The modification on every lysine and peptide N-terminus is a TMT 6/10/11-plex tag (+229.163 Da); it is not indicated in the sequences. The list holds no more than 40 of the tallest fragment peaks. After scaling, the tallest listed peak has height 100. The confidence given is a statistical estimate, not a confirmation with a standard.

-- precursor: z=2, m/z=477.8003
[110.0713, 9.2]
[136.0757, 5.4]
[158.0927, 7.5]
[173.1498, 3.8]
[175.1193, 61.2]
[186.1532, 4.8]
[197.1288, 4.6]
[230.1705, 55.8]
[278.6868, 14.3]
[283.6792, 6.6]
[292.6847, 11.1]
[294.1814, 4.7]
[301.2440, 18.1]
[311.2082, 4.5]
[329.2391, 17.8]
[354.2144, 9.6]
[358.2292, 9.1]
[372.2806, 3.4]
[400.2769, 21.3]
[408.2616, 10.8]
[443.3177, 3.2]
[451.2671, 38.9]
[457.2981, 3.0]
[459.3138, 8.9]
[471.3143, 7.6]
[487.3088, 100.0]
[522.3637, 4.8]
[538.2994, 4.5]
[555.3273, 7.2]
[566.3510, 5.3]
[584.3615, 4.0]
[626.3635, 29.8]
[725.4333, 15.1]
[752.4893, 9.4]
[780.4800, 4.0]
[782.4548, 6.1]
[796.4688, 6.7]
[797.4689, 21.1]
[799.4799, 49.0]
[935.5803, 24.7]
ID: VASPPVR
Confidence in the match: almost certain, 98%
Mods: only the fixed ones | Intensity explained: 65% | Bonds covered: 5 of 6 | Protein: Amidophosphoribosyltransferase (PPAT, A0A8I3S068) | Residues: 432-438 | Taxon: Canis lupus | Neutral mass: 953.586 Da
Identified fragments: y1 (175.12), y5 (555.33), y6 (626.36), b1 (329.24), b2 (400.28), b3 (487.31), b4 (584.36), b6 (780.48), y1-NH3 (158.09), y3-NH3 (354.21), y4-NH3 (451.27), y5-NH3 (538.30), b4-H2O (566.35), a1 (301.24), a2 (372.28), a3 (459.31), a6 (752.49), PV internal (197.13), PPV internal (294.18), cleaved tag (230.17)

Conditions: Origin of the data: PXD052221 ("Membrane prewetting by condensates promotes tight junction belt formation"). Sample from Canis lupus familiaris. Sample conditions: strain: MDCK-II. The digesting enzyme was trypsin. The instrument was Orbitrap Fusion Lumos.